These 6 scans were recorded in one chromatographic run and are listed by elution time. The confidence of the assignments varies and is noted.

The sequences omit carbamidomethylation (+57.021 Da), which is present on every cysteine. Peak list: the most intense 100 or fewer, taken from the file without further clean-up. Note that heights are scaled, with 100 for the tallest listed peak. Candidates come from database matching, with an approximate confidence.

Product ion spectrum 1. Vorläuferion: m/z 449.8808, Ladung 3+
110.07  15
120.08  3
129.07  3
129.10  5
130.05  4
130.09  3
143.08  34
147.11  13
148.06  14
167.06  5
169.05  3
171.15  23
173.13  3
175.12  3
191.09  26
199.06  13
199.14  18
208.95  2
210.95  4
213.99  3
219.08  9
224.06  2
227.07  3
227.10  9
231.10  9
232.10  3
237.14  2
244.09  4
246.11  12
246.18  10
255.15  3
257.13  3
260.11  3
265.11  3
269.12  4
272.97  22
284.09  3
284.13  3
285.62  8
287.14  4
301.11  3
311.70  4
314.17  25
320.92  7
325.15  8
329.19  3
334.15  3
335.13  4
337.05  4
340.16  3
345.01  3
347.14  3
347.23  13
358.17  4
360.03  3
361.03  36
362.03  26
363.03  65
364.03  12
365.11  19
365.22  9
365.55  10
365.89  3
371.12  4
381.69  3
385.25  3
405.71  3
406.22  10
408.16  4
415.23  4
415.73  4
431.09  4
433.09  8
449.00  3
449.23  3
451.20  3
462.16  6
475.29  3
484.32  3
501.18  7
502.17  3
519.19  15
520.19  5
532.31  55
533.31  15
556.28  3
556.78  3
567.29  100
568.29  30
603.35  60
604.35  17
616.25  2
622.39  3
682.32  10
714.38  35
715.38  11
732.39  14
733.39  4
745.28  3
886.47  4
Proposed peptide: SMQDGPEAGQTVK (near certain, 99%)
Calculated monoisotopic mass: 1346.6136 Da
Explained intensity: 36%
Backbone bonds with an ion: 11 of 12
Measured neutral mass: 1346.621 Da
Explained peaks: y1-H2O 129.10, y1-NH3 130.09, y1 147.11, a2 191.09, b2 219.08, y2 246.18, internal AGQ 257.13, internal GQT-H2O 269.12, internal GPE 284.13, internal GQT 287.14, internal QDG 301.11, b3 347.14, y3 347.23, internal AGQT 358.17, y8-H2O²⁺ 406.22, y8²⁺ 415.23, y8²⁺+i 415.73, b4 462.16, y4 475.29, b5-H2O 501.18, b5-NH3 502.17, b5 519.19, b5+i 520.19, y5 532.31, y5+i 533.31, y11-H2O²⁺ 556.28, y11-H2O²⁺+i 556.78, y6 603.35, y6+i 604.35, y7-H2O 714.38, y7-H2O+i 715.38, y7 732.39, y7+i 733.39, b7 745.28, y9 886.47

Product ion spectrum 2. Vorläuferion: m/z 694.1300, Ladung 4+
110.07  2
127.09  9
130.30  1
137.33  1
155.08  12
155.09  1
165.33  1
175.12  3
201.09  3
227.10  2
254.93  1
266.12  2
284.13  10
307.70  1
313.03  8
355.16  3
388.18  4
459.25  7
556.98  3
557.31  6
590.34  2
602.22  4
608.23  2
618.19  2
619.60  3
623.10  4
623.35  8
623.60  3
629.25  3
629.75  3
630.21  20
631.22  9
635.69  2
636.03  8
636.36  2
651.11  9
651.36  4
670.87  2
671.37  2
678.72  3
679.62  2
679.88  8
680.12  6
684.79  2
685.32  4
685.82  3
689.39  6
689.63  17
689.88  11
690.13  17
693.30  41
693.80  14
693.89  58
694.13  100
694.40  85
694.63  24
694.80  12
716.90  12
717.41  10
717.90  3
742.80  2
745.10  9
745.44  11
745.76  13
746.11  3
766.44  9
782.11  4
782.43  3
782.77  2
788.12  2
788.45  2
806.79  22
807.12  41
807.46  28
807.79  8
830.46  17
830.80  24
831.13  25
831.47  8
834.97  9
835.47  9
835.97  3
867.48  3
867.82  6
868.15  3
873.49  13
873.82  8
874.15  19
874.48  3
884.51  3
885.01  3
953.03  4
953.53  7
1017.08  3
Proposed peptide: GPEAGQTVKHVHVHVLPRKAGDFHR picked at isotope +1 (likely, 80%); GPEAGQ(deam)TVKHVHVHVLPRKAGDFHR (long shot, 10%)
Deamidation and a 13C precursor both add about 1 Da.
Measured neutral mass: 2772.491 Da (M+1 peak)
Explained peaks (best match): immonium H 110.07, a2 127.09, b2 155.08, y1 175.12, internal EA 201.09, internal PE 227.10, b3-H2O 266.12, b3 284.13, b4 355.16, y3 459.25, y14³⁺ 556.98, y14³⁺+i 557.31, y22⁴⁺ 623.10, y22⁴⁺+i 623.35, y16³⁺ 635.69, y16³⁺+i 636.03, y16³⁺+2i 636.36, b13²⁺ 670.87, b13²⁺+i 671.37, y24⁴⁺ 679.62, y24⁴⁺+i 679.88, y24⁴⁺+2i 680.12, y6-NH3 685.32, precursor-H2O⁴⁺ 689.39, precursor-NH3⁴⁺ 689.63, precursor-NH3⁴⁺+i 689.88, y12²⁺ 716.90, y12²⁺+i 717.41, y19³⁺ 745.10, y13²⁺ 766.44, y21³⁺ 806.79, y21³⁺+i 807.12, y21³⁺+2i 807.46, y21³⁺+3i 807.79, y22³⁺ 830.46, y14²⁺ 834.97, y14²⁺+i 835.47, y14²⁺+2i 835.97, y23³⁺ 873.49, y23³⁺+i 873.82, y15²⁺ 884.51, y15²⁺+i 885.01, y16²⁺ 953.03, y16²⁺+i 953.53, y17²⁺ 1017.08

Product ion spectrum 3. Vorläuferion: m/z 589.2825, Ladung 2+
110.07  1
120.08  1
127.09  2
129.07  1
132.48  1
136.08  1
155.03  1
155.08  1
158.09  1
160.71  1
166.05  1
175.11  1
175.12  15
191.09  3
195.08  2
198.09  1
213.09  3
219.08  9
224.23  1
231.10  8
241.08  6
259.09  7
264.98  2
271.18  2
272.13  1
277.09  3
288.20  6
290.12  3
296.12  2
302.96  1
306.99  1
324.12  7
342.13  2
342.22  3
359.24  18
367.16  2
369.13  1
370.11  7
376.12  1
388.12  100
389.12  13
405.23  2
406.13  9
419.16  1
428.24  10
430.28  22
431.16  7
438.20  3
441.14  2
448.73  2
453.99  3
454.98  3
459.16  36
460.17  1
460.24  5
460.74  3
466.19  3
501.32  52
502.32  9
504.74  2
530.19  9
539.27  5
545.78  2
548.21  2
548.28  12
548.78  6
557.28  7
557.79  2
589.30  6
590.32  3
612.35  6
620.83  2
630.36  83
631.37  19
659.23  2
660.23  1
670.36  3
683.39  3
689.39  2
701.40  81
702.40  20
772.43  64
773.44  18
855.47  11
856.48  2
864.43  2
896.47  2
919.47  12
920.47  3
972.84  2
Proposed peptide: EEM(ox)AAEAAALR (near certain, 99%)
Calculated monoisotopic mass: 1176.5445 Da
Explained intensity: 85%
Backbone bonds with an ion: 9 of 10
Measured neutral mass: 1176.550 Da
Explained peaks: y1-NH3 158.09, y1 175.12, internal M(ox)A-CO 191.09, internal M(ox)A 219.08, a2 231.10, b2-H2O 241.08, b2 259.09, y2-NH3 271.18, internal AAE 272.13, internal EM(ox) 277.09, y2 288.20, internal M(ox)AA 290.12, b3-CH4SO 342.13, y3-NH3 342.22, y3 359.24, b3-H2O 388.12, b3-H2O+i 389.12, b3 406.13, internal EM(ox)AA 419.16, y9-CH4SO²⁺ 428.24, y4 430.28, b4-H2O 459.16, y9²⁺ 460.24, y9²⁺+i 460.74, y5 501.32, y5+i 502.32, b5-H2O 530.19, b5 548.21, precursor-CH4SO²⁺ 557.28, y6-H2O 612.35, y6 630.36, y6+i 631.37, b6-H2O 659.23, b6-H2O+i 660.23, y7-H2O 683.39, y7 701.40, y7+i 702.40, y8 772.43, y8+i 773.44, y9-CH4SO 855.47, y9-CH4SO+i 856.48, y9 919.47, y9+i 920.47

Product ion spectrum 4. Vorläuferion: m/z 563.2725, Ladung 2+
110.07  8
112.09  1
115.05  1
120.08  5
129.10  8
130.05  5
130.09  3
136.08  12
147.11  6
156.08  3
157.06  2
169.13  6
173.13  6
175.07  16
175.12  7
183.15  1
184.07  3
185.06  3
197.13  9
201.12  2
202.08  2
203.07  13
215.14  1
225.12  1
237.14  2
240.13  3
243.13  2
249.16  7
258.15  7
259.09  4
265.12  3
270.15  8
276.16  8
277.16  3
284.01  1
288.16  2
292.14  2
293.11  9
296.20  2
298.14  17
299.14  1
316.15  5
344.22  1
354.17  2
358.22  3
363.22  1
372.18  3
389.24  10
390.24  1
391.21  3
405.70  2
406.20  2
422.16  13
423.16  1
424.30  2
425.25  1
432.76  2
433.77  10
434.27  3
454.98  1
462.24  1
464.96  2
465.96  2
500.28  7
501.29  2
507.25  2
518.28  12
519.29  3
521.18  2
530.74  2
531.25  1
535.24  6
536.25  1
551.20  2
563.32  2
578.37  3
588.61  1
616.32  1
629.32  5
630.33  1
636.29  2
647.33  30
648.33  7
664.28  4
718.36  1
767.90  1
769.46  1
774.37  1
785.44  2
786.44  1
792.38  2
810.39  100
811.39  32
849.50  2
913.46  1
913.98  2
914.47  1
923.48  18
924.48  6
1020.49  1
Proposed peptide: DSIYEELQ(deam)K (near certain, 99%)
Calculated monoisotopic mass: 1124.5237 Da
Explained intensity: 73%
Backbone bonds with an ion: 7 of 8
Measured neutral mass: 1124.530 Da
Explained peaks: y1-H2O 129.10, y1-NH3 130.09, immonium Y 136.08, y1 147.11, internal SI-CO 173.13, a2 175.07, b2-H2O 185.06, internal SI 201.12, b2 203.07, internal EL-CO 215.14, internal EL-H2O 225.12, internal EL 243.13, internal IY-CO 249.16, y2-H2O 258.15, internal EE 259.09, internal YE-CO 265.12, y2 276.16, internal IY 277.16, a3 288.16, internal YE 293.11, b3-H2O 298.14, b3-H2O+i 299.14, b3 316.15, internal EEL-H2O 354.17, internal EEL 372.18, y3 389.24, y3+i 390.24, y6²⁺ 405.70, internal IYE 406.20, internal YEE 422.16, internal YEE+i 423.16, y7²⁺ 462.24, y4 518.28, y4+i 519.29, internal IYEE 535.24, internal IYEE+i 536.25, y5-H2O 629.32, y5 647.33, y5+i 648.33, y6-H2O 792.38, y6 810.39, y6+i 811.39, y7 923.48, y7+i 924.48

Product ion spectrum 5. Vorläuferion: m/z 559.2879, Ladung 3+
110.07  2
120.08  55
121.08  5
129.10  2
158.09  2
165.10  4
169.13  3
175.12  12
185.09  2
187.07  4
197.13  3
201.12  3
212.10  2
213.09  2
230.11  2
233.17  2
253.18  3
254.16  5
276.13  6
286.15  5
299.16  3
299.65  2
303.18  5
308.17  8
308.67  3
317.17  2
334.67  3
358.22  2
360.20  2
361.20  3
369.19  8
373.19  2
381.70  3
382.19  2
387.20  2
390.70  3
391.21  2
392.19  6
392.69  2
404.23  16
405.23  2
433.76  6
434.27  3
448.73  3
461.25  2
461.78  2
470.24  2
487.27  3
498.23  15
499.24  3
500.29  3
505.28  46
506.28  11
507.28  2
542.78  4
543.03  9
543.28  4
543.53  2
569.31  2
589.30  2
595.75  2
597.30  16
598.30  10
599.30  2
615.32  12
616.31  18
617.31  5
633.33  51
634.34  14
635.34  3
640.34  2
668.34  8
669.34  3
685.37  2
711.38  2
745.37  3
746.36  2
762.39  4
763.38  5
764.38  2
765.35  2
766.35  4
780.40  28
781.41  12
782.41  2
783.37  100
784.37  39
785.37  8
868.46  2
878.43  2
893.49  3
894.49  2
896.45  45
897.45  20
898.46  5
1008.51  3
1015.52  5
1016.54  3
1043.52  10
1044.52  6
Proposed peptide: RPDEVADLFQTTQR (near certain, 99%)
Calculated monoisotopic mass: 1674.8325 Da
Explained intensity: 89%
Backbone bonds with an ion: 12 of 13
Measured neutral mass: 1674.842 Da
Explained peaks: immonium F 120.08, immonium F+i 121.08, y1-NH3 158.09, y1 175.12, internal PD-CO 185.09, internal AD 187.07, internal QT-H2O 212.10, internal PD 213.09, internal QT 230.11, b2 254.16, internal FQ 276.13, y2-NH3 286.15, b5²⁺ 299.16, y2 303.18, y5-H2O²⁺ 308.17, y5-H2O²⁺+i 308.67, y5²⁺ 317.17, b6²⁺ 334.67, b3 369.19, y6-H2O²⁺ 381.70, y6-NH3²⁺ 382.19, y3-NH3 387.20, y6²⁺ 390.70, y6²⁺+i 391.21, b7²⁺ 392.19, b7²⁺+i 392.69, y3 404.23, y3+i 405.23, b8²⁺ 448.73, a4 470.24, y4-H2O 487.27, b4 498.23, b4+i 499.24, y4 505.28, y4+i 506.28, y4+2i 507.28, a5 569.31, b5 597.30, b5+i 598.30, b5+2i 599.30, y5-H2O 615.32, y5-NH3 616.31, y5-NH3+i 617.31, y5 633.33, y5+i 634.34, y5+2i 635.34, a6 640.34, b6 668.34, b6+i 669.34, y6-H2O 762.39, b7-H2O 765.35, b7-NH3 766.35, y6 780.40, y6+i 781.41, y6+2i 782.41, b7 783.37, b7+i 784.37, b7+2i 785.37, a8 868.46, b8-H2O 878.43, y7 893.49, y7+i 894.49, b8 896.45, b8+i 897.45, b8+2i 898.46, y8 1008.51, a9 1015.52, a9+i 1016.54, b9 1043.52, b9+i 1044.52

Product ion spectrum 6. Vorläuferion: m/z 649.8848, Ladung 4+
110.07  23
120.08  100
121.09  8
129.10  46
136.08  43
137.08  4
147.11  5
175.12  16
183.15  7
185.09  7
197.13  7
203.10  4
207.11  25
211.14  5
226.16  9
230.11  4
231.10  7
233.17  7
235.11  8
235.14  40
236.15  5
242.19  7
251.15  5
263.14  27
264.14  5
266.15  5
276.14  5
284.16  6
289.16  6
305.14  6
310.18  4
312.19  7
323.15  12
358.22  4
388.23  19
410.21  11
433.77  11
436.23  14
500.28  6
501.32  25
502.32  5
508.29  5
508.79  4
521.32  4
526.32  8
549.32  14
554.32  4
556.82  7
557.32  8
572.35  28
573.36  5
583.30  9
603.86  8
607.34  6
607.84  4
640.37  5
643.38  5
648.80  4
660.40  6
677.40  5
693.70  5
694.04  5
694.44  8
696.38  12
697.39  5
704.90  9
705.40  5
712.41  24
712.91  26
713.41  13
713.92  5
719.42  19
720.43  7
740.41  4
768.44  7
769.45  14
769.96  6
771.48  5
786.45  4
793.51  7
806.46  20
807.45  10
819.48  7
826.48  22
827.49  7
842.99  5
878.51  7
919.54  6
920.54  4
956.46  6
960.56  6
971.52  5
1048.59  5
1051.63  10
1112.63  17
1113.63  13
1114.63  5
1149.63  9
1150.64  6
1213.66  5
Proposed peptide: GQHLIKPSVVFLKTELSFALVNR (near certain, 99%)
Calculated monoisotopic mass: 2595.4901 Da
Explained intensity: 38%
Backbone bonds with an ion: 17 of 22
Measured neutral mass: 2595.510 Da
Explained peaks: immonium H 110.07, immonium F 120.08, immonium F+i 121.09, y1 175.12, internal PSV-H2O 266.15, internal PSV 284.16, y2 289.16, b3-H2O 305.14, b3 323.15, y3 388.23, b4 436.23, y4 501.32, y4+i 502.32, b10-H2O²⁺ 521.32, b5 549.32, y5 572.35, y5+i 573.36, b11²⁺ 603.86, b12²⁺ 660.40, y6 719.42, y13²⁺ 769.45, y7 806.46, y7+i 807.45, y8 919.54, y8+i 920.54, b9 960.56, y9 1048.59, y10 1149.63, y10+i 1150.64

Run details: Sampled organism(s): Homo sapiens. Fragmentation type: HCD.